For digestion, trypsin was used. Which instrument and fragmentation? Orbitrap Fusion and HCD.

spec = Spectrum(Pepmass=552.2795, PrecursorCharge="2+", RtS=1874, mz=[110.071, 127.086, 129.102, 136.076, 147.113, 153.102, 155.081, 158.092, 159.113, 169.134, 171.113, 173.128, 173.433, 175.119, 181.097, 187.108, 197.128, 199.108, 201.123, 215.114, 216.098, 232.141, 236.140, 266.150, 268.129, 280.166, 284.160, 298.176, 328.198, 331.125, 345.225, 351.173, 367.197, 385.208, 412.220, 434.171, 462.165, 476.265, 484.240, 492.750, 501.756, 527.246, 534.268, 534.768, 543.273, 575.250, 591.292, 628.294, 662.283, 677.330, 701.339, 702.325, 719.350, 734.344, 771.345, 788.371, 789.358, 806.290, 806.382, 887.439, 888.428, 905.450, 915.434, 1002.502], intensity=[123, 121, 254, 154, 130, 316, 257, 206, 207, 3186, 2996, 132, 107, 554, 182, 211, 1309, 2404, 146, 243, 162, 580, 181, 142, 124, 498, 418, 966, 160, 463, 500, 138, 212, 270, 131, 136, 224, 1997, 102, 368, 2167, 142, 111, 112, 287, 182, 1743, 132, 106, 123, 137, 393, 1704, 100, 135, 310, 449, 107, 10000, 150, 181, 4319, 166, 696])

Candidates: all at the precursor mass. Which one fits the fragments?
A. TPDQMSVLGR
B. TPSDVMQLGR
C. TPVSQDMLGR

C. Count of matched b and y ions: 7 for A, 7 for B and 14 for C.

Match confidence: confident
What each peak is: 175.119 = y1, 232.141 = y2, 345.225 = y3, 476.265 = y4, 591.292 = y5, 719.350 = y6, 806.382 = y7, 905.450 = y8, 1002.502 = y9, 501.756 = y9^2, 199.108 = b2, 298.176 = b3, 385.208 = b4, 628.294 = b6, 158.092 = y1-NH3, 215.114 = y2-NH3, 328.198 = y3-NH3, 701.339 = y6-H2O, 702.325 = y6-NH3, 351.173 = y6-H2O^2, 788.371 = y7-H2O, 789.358 = y7-NH3, 887.439 = y8-H2O, 888.428 = y8-NH3, 492.750 = y9-H2O^2, 181.097 = b2-H2O, 280.166 = b3-H2O, 367.197 = b4-H2O, 171.113 = a2, 543.273 = parent-H2O^2, 159.113 = int. VS-CO, 169.134 = int. PV-CO, 187.108 = int. VS, 197.128 = int. PV, 216.098 = int. SQ, 266.150 = int. PVS-H2O, 284.160 = int. PVS, 331.125 = int. SQD, 412.220 = int. PVSQ, 462.165 = int. SQDM, 527.246 = int. PVSQD